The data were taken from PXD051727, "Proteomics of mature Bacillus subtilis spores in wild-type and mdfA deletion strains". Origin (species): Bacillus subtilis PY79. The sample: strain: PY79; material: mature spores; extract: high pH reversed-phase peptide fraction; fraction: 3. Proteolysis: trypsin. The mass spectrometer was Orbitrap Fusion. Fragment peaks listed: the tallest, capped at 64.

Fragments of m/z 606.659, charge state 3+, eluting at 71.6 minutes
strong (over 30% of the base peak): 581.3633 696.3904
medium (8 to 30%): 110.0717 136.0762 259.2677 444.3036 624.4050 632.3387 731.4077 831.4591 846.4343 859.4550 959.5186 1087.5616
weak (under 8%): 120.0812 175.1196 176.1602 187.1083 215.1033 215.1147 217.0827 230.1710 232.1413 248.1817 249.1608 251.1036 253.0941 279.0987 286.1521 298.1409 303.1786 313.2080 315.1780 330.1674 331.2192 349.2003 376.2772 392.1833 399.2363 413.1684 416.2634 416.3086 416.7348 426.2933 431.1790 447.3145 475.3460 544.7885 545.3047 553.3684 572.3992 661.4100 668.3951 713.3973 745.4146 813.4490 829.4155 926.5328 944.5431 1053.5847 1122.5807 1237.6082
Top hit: [+229.1629]-TIHDYIDVSEIAGR
Assignment confidence: high, 99%
Elemental formula: C77[13C]4H129N20[15N]O26
Calculated mass: 1816.9522 Da
Intensity explained: 85%
Bond coverage: 13 of 13
Observed mass: 1816.955 Da
Order not fixed by the main ion series: none
Peak assignments: [(110.0717, "H immonium"), (136.0762, "Y immonium"), (175.1196, "y1"), (187.1083, "int(VS)"), (215.1033, "int(DV)"), (215.1147, "y2-NH3"), (217.0827, "int(SE)"), (230.1710, "whole tag"), (232.1413, "y2"), (251.1036, "int(DY-CO)"), (253.0941, "int(HD)"), (279.0987, "int(DY)"), (286.1521, "y3-NH3"), (303.1786, "y3"), (330.1674, "int(SEI)"), (331.2192, "b1"), (392.1833, "int(DYI)"), (399.2363, "y4-NH3"), (416.2634, "y4"), (416.3086, "a2"), (426.2933, "b2-H2O"), (431.1790, "int(DVSE)"), (444.3036, "b2"), (545.3047, "y5"), (553.3684, "a3"), (581.3633, "b3"), (632.3387, "y6"), (668.3951, "a4"), (696.3904, "b4"), (713.3973, "y7-H2O"), (731.4077, "y7"), (829.4155, "y8-NH3"), (831.4591, "a5"), (846.4343, "y8"), (859.4550, "b5"), (959.5186, "y9"), (1087.5616, "b7"), (1122.5807, "y10"), (1237.6082, "y11")]